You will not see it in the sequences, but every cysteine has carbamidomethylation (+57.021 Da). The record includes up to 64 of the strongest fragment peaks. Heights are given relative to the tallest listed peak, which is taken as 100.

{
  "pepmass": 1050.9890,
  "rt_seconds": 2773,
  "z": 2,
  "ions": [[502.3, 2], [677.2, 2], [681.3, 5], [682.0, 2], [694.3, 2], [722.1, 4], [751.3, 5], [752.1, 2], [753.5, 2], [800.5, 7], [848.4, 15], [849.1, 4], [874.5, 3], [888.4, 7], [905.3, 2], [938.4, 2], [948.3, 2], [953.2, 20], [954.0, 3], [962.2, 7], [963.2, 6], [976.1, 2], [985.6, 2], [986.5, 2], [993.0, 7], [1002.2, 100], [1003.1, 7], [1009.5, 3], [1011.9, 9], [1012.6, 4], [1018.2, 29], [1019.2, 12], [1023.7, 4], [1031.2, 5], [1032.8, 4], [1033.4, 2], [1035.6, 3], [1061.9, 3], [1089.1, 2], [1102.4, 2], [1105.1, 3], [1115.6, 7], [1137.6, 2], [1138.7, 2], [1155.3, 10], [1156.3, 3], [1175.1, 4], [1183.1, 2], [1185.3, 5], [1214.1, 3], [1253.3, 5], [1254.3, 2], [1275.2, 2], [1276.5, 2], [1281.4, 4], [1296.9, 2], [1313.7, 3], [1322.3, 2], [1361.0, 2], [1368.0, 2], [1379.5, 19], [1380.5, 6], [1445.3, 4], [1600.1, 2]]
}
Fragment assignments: 681.3 is y6; 848.4 is y7; 1018.2 is y9; 1115.6 is y10; 1379.5 is y12; 502.3 is b4; 722.1 is b6; 1253.3 is b11; 1281.4 is y12-H3PO4; 751.3 is y14-H3PO4 2+; 888.4 is b8-H3PO4; 1155.3 is b11-H3PO4; 1322.3 is b12-H3PO4; 1002.2 is prec-H3PO4 2+; 1019.2 is y9 iso1; 1156.3 is b11-H3PO4 iso1; 1254.3 is b11 iso1; 1380.5 is y12 iso1
Best candidate: LCIDGYPS(+79.97)PAVS(+79.97)PAPLKR
Estimated confidence: very likely, 90%
Molecular formula: C87H143N23O31P2S
Monoisotopic mass: 2099.9516 Da
Error: +5.6 ppm
Explained intensity: 59%
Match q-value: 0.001
Species: Mus musculus

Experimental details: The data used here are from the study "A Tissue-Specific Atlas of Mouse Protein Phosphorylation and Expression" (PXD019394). The sample analysed here came from Mus musculus. The peptides result from digestion with trypsin. Data were collected with CID fragmentation on LTQ Orbitrap. Expect fragment mass errors of up to 0.5 m/z.